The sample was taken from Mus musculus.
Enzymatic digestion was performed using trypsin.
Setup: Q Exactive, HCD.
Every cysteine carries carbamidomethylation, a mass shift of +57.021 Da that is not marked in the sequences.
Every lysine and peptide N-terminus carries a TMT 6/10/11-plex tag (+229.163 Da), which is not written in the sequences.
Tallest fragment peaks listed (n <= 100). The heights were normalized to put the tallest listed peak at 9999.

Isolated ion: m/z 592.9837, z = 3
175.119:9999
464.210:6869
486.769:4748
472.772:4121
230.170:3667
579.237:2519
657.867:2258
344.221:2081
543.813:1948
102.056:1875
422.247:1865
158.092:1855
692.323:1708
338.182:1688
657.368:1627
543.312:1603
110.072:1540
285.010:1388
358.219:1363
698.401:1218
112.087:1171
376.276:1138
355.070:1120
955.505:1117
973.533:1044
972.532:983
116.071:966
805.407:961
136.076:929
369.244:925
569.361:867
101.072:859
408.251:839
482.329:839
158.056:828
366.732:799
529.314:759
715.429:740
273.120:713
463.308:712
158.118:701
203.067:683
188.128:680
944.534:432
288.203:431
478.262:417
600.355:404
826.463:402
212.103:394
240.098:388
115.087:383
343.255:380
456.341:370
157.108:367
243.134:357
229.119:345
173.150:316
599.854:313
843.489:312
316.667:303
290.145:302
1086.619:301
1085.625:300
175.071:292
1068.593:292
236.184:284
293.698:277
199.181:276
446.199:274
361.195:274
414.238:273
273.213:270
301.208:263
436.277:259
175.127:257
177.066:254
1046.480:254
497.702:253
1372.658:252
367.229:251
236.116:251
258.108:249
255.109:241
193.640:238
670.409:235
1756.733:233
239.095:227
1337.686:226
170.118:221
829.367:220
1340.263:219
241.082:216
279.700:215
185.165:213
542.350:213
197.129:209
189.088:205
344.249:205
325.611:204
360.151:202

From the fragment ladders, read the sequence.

Taking the precursor at m/z 592.9837 with its charge of 3+, we get a neutral mass of 1775.929 Da.

Series: y; read from: C-terminus; start: water plus a proton (19.018):
y1 175.119: +156.101 = R
y2 290.145: +115.026 = D
y4 464.210: +174.065 = possibly S + S
y5 579.237: +115.027 = D
y6 692.323: +113.086 = L/I
y7 805.407: +113.084 = L/I
From the last y ion up to MH+: 971.53 = residues left unassigned

b series, N-terminal end first, starting from the mass of a proton (1.007):
b? 715.429: +714.422 = residues left unassigned
b? 843.489: +128.060 = Q
b? 972.532: +129.043 = E
b? 1085.625: +113.093 = L/I

From these steps alone: (714.422 Da)QELLD(174.065 Da)DR. I and L are not distinguished.

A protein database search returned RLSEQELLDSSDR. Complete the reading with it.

Gap 714.422 -> [TMT6plex]-RLSE (714.423)
Gap 174.065 -> SS (174.064)
Calculated mass 1775.922 Da; observed 1775.929 Da.

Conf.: near certain
Assigned peaks:
mz,ion
101.072,Imm-Q
102.056,Imm-E
112.087,Imm-R-NH3
157.108,y(1)-H2O+
158.092,y(1)-NH3+
175.071,internal SS
175.119,y(1)+
193.640,b(1)++
203.067,internal DS
229.119,internal LD
230.170,cleaved tag
240.098,internal EQ-H2O
243.134,internal EL
258.108,internal EQ
273.120,y(2)-NH3+
290.145,y(2)+
293.698,b(3)++
358.219,b(4)++
360.151,y(3)-NH3+
422.247,b(5)++
446.199,y(4)-H2O+
464.210,y(4)+
478.262,b(6)-NH3++
482.329,b(2)-NH3+
486.769,b(6)++
543.312,b(7)++
543.813,b(7)++ M+1
569.361,b(3)-NH3+
579.237,y(5)+
599.854,b(8)++
600.355,b(8)++ M+1
657.368,b(9)++
657.867,b(9)++ M+1
692.323,y(6)+
698.401,b(4)-NH3+
715.429,b(4)+
805.407,y(7)+
826.463,b(5)-NH3+
843.489,b(5)+
944.534,a(6)+
955.505,b(6)-NH3+
972.532,b(6)+
973.533,b(6)+ M+1
1068.593,b(7)-NH3+
1085.625,b(7)+